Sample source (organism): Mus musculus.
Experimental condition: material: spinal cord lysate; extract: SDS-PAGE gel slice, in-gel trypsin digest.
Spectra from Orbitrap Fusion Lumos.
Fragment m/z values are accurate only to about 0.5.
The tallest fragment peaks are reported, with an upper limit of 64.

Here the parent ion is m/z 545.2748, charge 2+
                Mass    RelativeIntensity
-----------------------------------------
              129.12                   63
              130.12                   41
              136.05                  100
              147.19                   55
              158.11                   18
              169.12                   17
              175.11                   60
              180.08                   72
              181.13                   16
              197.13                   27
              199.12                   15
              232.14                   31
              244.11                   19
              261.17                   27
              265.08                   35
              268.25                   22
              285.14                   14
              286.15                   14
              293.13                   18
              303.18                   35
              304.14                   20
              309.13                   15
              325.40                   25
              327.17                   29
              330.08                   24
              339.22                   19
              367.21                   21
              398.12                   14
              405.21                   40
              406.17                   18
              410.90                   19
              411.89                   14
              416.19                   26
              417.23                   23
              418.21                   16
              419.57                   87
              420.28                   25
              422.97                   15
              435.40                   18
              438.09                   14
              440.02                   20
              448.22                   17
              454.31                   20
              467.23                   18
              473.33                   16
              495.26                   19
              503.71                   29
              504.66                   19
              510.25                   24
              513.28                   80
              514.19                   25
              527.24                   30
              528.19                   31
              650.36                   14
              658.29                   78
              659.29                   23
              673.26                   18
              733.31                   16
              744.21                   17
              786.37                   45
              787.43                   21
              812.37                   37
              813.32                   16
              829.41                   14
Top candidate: RM(+15.99)KMSHQR
Assignment confidence: leaning, 80%
Competing matches: RMKM(+15.99)SHQR (doubtful, 15%)
Positional isomers that this scan does not fully resolve.
Protein match: Polycomb complex protein BMI-1 (Bmi1, P25916)
Residues: 231-238
Precursor neutral mass: 1088.535 Da
Peak labels, assuming the first: y5 = 658.29; a1 = 129.12; y1 = 175.11; y6 = 786.37; y2 = 303.18; y4 = 527.24; y4-NH3 = 510.25; y5 iso1 = 659.29; b2 = 304.14; y1-NH3 = 158.11; y7²⁺ = 467.23; b2-H2O or y2-NH3 = 286.15; y2-H2O = 285.14; b5 = 650.36